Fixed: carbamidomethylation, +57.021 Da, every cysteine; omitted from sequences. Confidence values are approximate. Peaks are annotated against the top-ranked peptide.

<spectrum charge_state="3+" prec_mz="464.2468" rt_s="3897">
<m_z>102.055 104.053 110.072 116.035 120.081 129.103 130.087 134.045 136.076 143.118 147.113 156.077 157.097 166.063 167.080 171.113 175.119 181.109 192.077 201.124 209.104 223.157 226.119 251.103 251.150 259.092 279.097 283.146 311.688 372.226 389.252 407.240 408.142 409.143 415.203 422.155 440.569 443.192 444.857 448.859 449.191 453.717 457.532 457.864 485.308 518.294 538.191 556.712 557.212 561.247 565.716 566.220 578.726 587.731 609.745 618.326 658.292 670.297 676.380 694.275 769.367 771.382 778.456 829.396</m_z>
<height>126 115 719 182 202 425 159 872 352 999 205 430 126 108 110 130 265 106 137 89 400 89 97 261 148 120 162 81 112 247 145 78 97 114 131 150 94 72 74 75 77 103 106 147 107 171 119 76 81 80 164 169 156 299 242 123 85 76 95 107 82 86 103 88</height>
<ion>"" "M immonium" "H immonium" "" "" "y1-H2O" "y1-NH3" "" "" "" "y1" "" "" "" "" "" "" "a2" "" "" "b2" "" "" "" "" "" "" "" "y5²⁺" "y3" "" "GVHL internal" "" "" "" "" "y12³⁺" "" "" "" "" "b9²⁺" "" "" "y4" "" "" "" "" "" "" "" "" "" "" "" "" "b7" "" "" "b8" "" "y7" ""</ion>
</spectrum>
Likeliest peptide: AHSSMVGVHLPQK
Estimated confidence: 0.99
Lower-ranked matches: -
Modified residues: none | Elemental formula: C60H99N19O17S | Calculated monoisotopic mass: 1389.7187 Da | Error: -0.1 ppm | Share of listed intensity explained: 27% | Backbone bonds with an ion: 8 of 12 | Measured neutral mass: 1389.719 Da

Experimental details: Conditions of this sample: organism: Gallus gallus; fraction: high-pH fraction 7. Peptides were produced with trypsin as the protease. How were the spectra acquired? On Q Exactive, using HCD.